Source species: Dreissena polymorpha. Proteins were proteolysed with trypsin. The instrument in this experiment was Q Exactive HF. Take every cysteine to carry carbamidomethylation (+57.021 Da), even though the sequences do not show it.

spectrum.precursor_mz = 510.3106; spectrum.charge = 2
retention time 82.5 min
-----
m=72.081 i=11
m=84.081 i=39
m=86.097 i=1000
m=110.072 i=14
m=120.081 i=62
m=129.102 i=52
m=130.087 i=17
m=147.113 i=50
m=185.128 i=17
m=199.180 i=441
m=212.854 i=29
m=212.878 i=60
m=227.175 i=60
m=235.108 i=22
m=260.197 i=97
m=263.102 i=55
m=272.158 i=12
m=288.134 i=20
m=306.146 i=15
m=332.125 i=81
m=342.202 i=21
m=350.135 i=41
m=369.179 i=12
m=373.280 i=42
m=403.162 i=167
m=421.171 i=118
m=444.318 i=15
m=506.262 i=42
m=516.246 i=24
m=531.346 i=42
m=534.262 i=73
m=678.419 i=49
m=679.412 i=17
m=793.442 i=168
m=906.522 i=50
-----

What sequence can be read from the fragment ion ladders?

Precursor m/z 510.3106, charge 2+, neutral mass 1018.607 Da.

Starting from water plus a proton (19.018), the y series reads from the C-terminus:
y1 147.113: +128.095 = K
y2 260.197: +113.084 = L/I
y3 373.280: +113.083 = L/I
y4 444.318: +71.038 = A
y5 531.346: +87.028 = S
y6 678.419: +147.073 = F
y7 793.442: +115.023 = D
y8 906.522: +113.080 = L/I
How far from the last y ion to MH+? 113.09 = L/I

The b series goes from the N-terminus, and its starting value is a proton (1.007):
b2 227.175: +226.168 = possibly L/I + L/I
b3 342.202: +115.027 = D

LLDFSAILK matches; calculated mass 1018.606 Da. The ladders do not distinguish L from I.

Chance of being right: 99%
Labelled peaks:
immonium L/I	86.097
a2	199.180
y7	793.442
internal DFSA	421.171
y2	260.197
internal DFS-H2O	332.125
immonium F	120.081
b2	227.175
internal DF	263.102
y1-H2O	129.102
y8	906.522
y1	147.113
y6	678.419
y5	531.346
y3	373.280
internal DFS	350.135
immonium K-NH3	84.081
internal FS	235.108
b3	342.202
internal FSA-H2O	288.134
internal AI	185.128
y1-NH3	130.087
y4	444.318
internal FSA	306.146
internal SAI	272.158